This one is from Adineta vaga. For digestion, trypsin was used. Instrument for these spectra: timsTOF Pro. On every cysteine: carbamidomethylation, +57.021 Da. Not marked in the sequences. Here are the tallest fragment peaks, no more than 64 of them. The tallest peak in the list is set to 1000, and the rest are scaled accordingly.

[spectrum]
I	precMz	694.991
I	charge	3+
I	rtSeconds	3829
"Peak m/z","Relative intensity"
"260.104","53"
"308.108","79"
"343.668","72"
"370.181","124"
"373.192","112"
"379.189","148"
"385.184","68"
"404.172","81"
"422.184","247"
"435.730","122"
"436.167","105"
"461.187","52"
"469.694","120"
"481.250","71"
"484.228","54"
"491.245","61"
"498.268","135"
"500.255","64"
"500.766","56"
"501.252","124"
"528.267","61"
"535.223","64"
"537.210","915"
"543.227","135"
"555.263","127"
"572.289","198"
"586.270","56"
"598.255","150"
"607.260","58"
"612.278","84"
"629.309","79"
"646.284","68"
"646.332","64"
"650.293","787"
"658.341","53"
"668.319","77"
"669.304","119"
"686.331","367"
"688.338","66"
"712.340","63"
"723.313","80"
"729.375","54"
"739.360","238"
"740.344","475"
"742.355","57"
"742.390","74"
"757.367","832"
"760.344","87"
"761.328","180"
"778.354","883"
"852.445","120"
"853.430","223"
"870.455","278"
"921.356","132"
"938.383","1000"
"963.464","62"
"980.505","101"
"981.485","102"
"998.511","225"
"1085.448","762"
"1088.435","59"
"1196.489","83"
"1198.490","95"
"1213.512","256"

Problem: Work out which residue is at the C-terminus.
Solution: R, arginine.

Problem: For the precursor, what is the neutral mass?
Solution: Evaluating 3 × (m/z − 1.00728) gives 2081.951 Da.

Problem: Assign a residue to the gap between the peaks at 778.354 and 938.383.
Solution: Measured gap 160.029 versus residue mass 160.031: a match to cysteine (C) with carbamidomethylation.

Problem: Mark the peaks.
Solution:
b2: 260.104
int(FC): 308.108
b3: 373.192
int(QANA): 385.184
y3-H2O: 404.172
y3: 422.184
int(QFC): 436.167
y7-NH3(2+): 461.187
y7(2+): 469.694
b4-NH3: 484.228
b4: 501.252
y4: 537.210
y8(2+): 543.227
b5-NH3: 555.263
b5: 572.289
y9-H2O(2+): 598.255
y9(2+): 607.260
y5: 650.293
b6-H2O: 668.319
b6-NH3: 669.304
b6: 686.331
a7: 729.375
b7-H2O: 739.360
b7-NH3: 740.344
b7: 757.367
y6-H2O: 760.344
y6-NH3: 761.328
y6: 778.354
b8-H2O: 852.445
b8-NH3: 853.430
b8: 870.455
y7-NH3: 921.356
y7: 938.383
b9-H2O: 980.505
b9-NH3: 981.485
b9: 998.511
y8: 1085.448
y9-NH3: 1196.489
y9: 1213.512

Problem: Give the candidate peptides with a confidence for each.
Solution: QMLQANALQFCQIDSCR 99%

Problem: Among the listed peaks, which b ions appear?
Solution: b2, b3, b4, b5, b6, b7, b8 and b9.

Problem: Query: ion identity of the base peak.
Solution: The annotation at m/z 938.383 is y7, which stands for the last 7 residues (CQIDSCR), charge 1+.

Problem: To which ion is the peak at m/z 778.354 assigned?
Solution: m/z 778.354 = y6; the last 6 residues (QIDSCR), charge 1+.

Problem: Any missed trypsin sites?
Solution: No missed cleavages.